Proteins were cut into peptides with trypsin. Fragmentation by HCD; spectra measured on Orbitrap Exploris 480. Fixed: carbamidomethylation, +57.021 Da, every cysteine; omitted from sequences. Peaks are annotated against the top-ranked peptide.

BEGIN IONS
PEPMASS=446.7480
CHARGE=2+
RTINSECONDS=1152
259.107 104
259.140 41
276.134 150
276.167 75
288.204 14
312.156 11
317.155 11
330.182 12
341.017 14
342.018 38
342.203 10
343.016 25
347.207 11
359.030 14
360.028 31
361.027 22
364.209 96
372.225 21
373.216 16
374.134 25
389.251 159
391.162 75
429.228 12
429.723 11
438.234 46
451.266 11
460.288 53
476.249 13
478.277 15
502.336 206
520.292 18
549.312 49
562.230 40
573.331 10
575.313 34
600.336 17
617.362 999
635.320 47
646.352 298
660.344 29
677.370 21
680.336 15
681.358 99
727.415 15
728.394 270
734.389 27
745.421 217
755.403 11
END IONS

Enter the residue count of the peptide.
The peptide is 7 residues long.

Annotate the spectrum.
276.17 [y2], 389.25 [y3], 502.34 [y4], 617.36 [y5], 745.42 [y6], 373.22 [y6^2+], 276.13 [b2], 391.16 [b3], 259.14 [y2-NH3], 372.23 [y3-NH3], 600.34 [y5-NH3], 727.42 [y6-H2O], 728.39 [y6-NH3], 364.21 [y6-H2O^2+], 259.11 [b2-NH3], 374.13 [b3-NH3], 438.23 [precursor-NH3^2+], 342.20 [internal DII]

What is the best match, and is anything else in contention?
- FQDIITR | high, 99%
Looks chimeric with: FVADITAR (2+), giving 347.21 [y3], 460.29 [y4], 575.31 [y5], 646.35 [y6]